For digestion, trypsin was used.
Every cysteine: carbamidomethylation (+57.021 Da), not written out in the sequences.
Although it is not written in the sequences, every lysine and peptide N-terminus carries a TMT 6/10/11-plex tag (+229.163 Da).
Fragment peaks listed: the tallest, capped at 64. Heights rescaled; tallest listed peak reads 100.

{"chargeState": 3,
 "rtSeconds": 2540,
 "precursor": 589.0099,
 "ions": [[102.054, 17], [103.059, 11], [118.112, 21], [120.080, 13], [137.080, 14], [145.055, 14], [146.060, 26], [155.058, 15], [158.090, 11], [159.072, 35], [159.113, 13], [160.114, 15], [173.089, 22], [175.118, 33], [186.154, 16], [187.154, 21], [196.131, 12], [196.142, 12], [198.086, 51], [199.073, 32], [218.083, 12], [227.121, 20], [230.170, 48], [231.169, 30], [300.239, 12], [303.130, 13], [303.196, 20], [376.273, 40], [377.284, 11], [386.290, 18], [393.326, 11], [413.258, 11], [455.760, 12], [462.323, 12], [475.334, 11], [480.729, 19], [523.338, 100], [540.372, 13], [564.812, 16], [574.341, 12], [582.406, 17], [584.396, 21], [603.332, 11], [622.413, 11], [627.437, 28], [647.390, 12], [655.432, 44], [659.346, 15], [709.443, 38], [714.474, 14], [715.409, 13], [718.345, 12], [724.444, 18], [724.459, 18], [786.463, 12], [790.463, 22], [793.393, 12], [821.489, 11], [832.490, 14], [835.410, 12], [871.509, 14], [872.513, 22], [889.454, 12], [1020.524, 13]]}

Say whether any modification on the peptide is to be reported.
Modifications to report: none.

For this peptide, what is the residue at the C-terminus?
Lysine (K)

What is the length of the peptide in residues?
14 residues.

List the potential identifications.
LIAGASEGGASVFK
Chance of being right: 0.99

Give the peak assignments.
- 102.054: Imm-E
- 120.080: Imm-F
- 230.170: cleaved tag
- 303.196: y3-NH3++
- 376.273: y1
- 523.338: y2
- 584.396: b4
- 622.413: y3
- 627.437: a5
- 655.432: b5
- 709.443: y4
- 724.459: b6-H2O
- 871.509: b7

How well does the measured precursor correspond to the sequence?
Calculated m/z: 589.0135; error: -6.1 ppm.

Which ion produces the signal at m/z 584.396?
The annotation at m/z 584.396 is b4, which stands for the first 4 residues (LIAG), charge 1+.

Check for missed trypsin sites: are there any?
Missed sites: 0.